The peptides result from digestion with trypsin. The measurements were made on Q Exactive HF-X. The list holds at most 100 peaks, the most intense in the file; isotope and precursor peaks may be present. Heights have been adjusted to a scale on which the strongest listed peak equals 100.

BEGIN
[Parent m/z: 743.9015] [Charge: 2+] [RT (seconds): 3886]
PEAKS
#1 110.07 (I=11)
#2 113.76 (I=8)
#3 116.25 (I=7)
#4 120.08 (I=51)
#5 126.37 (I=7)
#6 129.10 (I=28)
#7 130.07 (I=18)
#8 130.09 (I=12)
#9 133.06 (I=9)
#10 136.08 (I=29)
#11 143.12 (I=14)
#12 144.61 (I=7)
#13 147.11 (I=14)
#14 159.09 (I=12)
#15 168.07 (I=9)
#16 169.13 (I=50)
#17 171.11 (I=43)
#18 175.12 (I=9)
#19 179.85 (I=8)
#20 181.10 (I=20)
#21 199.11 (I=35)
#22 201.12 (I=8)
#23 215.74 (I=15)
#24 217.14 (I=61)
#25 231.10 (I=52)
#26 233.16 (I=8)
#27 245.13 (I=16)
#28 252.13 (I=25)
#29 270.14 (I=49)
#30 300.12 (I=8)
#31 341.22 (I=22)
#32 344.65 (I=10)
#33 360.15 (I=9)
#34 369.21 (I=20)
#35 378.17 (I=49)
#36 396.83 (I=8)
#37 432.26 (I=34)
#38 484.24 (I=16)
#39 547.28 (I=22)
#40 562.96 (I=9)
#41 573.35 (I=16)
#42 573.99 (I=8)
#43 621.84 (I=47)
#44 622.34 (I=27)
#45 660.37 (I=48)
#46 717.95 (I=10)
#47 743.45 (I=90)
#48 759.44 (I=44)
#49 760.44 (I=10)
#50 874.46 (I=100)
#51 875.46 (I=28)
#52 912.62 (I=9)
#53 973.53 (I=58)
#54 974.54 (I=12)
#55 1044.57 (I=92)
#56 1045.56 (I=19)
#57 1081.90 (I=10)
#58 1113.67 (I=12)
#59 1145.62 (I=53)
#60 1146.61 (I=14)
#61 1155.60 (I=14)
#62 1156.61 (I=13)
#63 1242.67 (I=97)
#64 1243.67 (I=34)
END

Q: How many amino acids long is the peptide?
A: 14 amino acid residues.

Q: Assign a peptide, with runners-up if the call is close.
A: {"IMPTAVDVLDSIGR": 0.99}

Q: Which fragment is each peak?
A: y8 874.46, y12 1242.67, y10 1044.57, a2 217.14, y9 973.53, y11 1145.62, int(PTA) 270.14, y6 660.37, y12^2 621.84, y7 759.44, int(AV) 171.11, int(PT) 199.11, y4 432.26, y12 M+1 1243.67, y8 M+1 875.46, y12^2 M+1 622.34, int(PTA-H2O) 252.13, y5 547.28, int(PTAV) 369.21, int(PT-H2O) 181.10, y10 M+1 1045.56, b2 245.13, int(PTAVD) 484.24, int(AV-CO) 143.12, y11 M+1 1146.61, y9 M+1 974.54, y7 M+1 760.44, y1 175.12, int(SI) 201.12

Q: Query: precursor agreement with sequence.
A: The calculated m/z equals 743.9003; accordingly, the error equals +1.6 ppm.

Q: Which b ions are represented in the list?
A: b2.

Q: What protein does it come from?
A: ESX-5 secretion system protein EccC5 (eccC5, P9WNA5, Mycobacterium tuberculosis), residues 623 to 636.